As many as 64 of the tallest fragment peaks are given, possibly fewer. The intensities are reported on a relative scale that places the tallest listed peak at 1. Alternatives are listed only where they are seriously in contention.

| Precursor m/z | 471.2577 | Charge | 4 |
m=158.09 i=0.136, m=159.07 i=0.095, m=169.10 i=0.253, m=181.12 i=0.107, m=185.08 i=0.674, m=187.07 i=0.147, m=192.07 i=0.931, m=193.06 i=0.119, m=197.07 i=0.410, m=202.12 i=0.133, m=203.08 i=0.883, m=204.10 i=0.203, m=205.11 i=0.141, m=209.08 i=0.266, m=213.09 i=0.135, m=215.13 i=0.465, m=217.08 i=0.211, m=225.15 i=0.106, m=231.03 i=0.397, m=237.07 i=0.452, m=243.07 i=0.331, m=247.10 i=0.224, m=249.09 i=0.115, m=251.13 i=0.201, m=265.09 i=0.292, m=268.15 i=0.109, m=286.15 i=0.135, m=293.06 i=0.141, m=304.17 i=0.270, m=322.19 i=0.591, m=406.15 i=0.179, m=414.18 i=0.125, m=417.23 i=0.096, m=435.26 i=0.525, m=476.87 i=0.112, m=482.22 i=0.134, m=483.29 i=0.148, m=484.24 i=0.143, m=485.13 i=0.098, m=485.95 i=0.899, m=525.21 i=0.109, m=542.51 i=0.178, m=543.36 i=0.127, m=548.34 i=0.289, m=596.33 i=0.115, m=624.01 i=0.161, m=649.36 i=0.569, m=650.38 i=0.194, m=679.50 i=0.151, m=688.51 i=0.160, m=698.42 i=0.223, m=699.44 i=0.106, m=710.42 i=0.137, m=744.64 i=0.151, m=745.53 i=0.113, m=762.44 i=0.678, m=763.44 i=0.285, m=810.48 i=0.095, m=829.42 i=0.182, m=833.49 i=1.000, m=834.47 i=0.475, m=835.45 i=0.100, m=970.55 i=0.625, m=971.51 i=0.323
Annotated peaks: 185.08 y1, 237.07 a2, 247.10 b2-H2O, 265.09 b2, 304.17 y2-H2O, 322.19 y2, 417.23 y7++ or y3-H2O, 435.26 y3, 485.95 y8++, 525.21 b8++, 542.51 y9++, 548.34 y4, 624.01 y10++, 649.36 y5, 650.38 y5 M+1, 688.51 y11++, 762.44 y6, 763.44 y6 M+1, 833.49 y7, 834.47 y7 M+1, 970.55 y8, 971.51 y8 M+1
Possible peptides: {"YTELEYIHALTLLHR[Label:13C(6)15N(4)]": 0.99}
Mods: a heavy SILAC label on R15
Monoisotopic mass: 1881.0024 Da
Precursor error: -0.4 ppm
Protein: Exocyst complex component 4 (EXOC4, Q96A65)
Protein positions: 920-934
Organism: Homo sapiens
Neutral mass: 1881.002 Da

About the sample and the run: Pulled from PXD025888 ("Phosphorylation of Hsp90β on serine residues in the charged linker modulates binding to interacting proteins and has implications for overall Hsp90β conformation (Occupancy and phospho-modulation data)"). Sample from Homo sapiens. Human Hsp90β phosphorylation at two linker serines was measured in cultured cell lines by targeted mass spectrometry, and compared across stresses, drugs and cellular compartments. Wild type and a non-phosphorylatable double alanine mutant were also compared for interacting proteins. The peptides were measured on Orbitrap Fusion. Expect fragment mass errors of up to 0.5 m/z.